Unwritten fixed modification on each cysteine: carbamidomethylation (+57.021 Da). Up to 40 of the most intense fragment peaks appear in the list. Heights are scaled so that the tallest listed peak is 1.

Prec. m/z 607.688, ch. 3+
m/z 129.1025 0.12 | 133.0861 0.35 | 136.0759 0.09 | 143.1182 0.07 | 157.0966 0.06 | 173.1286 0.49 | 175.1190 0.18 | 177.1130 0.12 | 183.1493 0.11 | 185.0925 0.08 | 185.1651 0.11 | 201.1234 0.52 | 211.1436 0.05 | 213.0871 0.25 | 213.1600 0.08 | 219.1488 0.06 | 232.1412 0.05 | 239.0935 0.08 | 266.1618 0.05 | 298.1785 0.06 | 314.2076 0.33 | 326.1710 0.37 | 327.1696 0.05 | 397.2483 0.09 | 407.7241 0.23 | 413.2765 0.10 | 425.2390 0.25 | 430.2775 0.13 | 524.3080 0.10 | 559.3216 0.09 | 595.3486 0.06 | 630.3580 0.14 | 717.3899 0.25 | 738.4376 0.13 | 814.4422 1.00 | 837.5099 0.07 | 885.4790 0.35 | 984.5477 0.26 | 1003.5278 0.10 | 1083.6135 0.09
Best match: SLLVPDIVVAPSAEVVGR (confidence 0.99)
Mods: none | Chemical formula: C82H141N21O25 | Monoisotopic mass: 1820.0407 Da | Cleavages seen: 13 of 17 | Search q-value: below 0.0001 | Protein's organism: Frankia alni
Assigned peaks:
  129.1025 int VG-CO
  157.0966 int VG
  173.1286 a2
  175.1190 y1
  185.0925 int PS
  185.1651 int LV-CO
  201.1234 b2
  213.0871 int PD
  213.1600 int LV
  232.1412 y2
  314.2076 b3
  326.1710 int PDI
  407.7241 y8^2
  413.2765 b4
  425.2390 int LVPD
  430.2775 y4
  524.3080 int PDIVV
  559.3216 y5
  595.3486 int PDIVVA
  630.3580 y6
  717.3899 y7
  738.4376 b7
  814.4422 y8
  837.5099 b8
  885.4790 y9
  984.5477 y10
  1083.6135 y11

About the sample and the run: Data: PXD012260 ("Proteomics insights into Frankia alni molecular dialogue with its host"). Origin (species): Frankia alni ACN14a. Experimental condition: strain: ACN14a. Digestion enzyme: trypsin. Source instrument: Q Exactive.